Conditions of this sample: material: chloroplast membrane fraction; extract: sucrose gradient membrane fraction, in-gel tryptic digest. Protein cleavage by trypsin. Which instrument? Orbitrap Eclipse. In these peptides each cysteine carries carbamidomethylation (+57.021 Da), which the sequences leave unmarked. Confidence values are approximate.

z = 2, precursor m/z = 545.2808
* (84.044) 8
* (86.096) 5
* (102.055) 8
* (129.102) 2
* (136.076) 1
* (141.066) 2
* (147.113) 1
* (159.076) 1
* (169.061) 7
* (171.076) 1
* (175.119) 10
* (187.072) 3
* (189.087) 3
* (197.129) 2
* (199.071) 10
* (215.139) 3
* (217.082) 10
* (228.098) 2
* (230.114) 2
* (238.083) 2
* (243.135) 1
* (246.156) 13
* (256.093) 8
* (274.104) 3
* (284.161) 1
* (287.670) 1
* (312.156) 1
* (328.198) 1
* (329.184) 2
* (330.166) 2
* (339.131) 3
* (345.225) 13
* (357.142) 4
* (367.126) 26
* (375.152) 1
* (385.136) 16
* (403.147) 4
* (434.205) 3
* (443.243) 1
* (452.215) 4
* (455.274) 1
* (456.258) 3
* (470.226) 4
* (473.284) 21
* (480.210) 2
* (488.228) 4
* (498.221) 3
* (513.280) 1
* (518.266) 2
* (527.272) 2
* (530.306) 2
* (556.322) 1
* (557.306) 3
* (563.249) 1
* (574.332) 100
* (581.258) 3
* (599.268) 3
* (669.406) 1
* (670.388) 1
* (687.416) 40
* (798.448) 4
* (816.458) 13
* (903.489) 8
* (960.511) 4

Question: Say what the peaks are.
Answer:
175.119: y1
246.156: y2
345.225: y3
473.284: y4
574.332: y5
287.670: y5²⁺
687.416: y6
816.458: y7
903.489: y8
960.511: y9
187.072: b2
274.104: b3
403.147: b4
328.198: y3-NH3
455.274: y4-H2O
456.258: y4-NH3
556.322: y5-H2O
557.306: y5-NH3
669.406: y6-H2O
670.388: y6-NH3
798.448: y7-H2O
443.243: y8-H2O²⁺
169.061: b2-H2O
256.093: b3-H2O
385.136: b4-H2O
498.221: b5-H2O
599.268: b6-H2O
102.055: a1
159.076: a2
375.152: a4
189.087: SE-CO internal
197.129: IT-H2O internal
199.071: SE-H2O internal
215.139: IT internal
217.082: SE internal
230.114: TQ internal
243.135: EI internal
312.156: SEI-H2O internal
329.184: TQV internal
330.166: SEI internal
84.044: imm E-H2O
86.096: imm L/I

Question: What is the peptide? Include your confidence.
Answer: EGSEITQVAR
Confidence: 99%

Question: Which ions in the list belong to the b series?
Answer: b2, b3 and b4.